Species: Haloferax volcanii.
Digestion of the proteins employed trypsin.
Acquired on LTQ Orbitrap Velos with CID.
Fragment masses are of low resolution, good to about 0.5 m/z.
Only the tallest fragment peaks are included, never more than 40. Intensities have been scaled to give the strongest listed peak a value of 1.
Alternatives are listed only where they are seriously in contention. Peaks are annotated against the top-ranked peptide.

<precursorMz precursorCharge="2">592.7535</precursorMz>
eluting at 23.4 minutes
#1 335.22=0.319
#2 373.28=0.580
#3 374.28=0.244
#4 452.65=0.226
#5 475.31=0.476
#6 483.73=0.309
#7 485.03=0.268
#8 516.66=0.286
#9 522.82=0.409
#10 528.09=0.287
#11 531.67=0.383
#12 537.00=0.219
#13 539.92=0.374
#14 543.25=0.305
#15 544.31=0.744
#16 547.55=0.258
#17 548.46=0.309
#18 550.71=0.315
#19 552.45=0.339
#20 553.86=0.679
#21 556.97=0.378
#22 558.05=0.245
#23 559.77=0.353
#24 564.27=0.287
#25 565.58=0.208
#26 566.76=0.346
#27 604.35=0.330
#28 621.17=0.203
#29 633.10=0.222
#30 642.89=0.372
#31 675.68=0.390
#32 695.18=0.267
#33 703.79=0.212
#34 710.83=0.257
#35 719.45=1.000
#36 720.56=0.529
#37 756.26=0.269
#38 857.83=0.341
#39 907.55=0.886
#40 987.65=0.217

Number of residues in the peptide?
10 amino acid residues.

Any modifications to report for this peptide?
None.

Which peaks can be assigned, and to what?
335.22 is b3, 374.28 is y3, 475.31 is y4, 564.27 is b5-17, 604.35 is y5, 719.45 is y6, 720.56 is y6 13C, 907.55 is y8

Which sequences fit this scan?
YNGMDETAQR (99%)